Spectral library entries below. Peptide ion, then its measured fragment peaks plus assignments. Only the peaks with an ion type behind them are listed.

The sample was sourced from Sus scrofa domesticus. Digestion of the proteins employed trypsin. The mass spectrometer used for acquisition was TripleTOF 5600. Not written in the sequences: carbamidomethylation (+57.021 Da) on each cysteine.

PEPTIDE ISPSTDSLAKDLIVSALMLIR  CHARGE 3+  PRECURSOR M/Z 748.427
173.128[4][a2] 175.119[4][y1] 185.091[4][int(SP)] 201.123[10][b2] 288.204[6][y2]
401.168[11][int(PSTD)] 401.289[8][y3] 470.296[4][int(KDLI)] 532.325[22][y4] 573.287[4][a6]
601.273[4][b6] 614.823[4][b12++] 645.412[30][y5] 716.449[32][y6] 803.480[100][y7]
902.546[81][y8] 1015.627[21][y9] 1115.562[7][b11] 1128.715[14][y10] 1228.632[17][b12]
1243.739[25][y11] 1371.842[11][y12] 1442.870[17][y13] 1859.047[6][y17] 1946.084[8][y18]
2043.148[46][y19] 2130.173[12][y20]
Reliability: almost certain

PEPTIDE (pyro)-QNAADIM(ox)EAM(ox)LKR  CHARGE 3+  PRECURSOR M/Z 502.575
226.082[30][b2] 269.124[23][a3] 297.120[72][b3] 351.132[12][b4-NH3] 368.156[25][b4]
466.157[14][b5-NH3] 483.180[22][b5] 496.576[13][precursor-H2O+++] 496.898[12][precursor-NH3+++] 570.370[39][y5-CH4SO]
634.367[19][y5] 640.823[22][y11++] 699.417[25][y6-CH4SO] 763.415[28][y6] 846.454[26][y7-CH4SO]
910.453[16][y7] 959.532[20][y8-CH4SO] 1023.530[40][y8] 1138.566[100][y9] 1145.603[18][y10-CH4SO]
1209.599[60][y10]
Reliability: almost certain

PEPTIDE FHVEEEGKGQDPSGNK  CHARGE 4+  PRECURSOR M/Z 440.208
257.141[20][a2] 285.135[90][b2] 318.177[38][y3] 384.202[30][b3] 405.208[82][y4]
484.249[19][y5-H2O] 485.246[26][y10-H2O++] 502.260[85][y5] 513.242[39][b4] 549.764[11][y11-H2O++]
562.266[14][b10-H2O++] 562.754[16][b10-NH3++] 614.274[15][y12-H2O++] 619.775[15][b11-H2O++] 620.267[8][b11-NH3++]
642.286[39][b5] 802.367[10][y8] 987.482[21][y10] 1256.560[100][b11]
Reliability: almost certain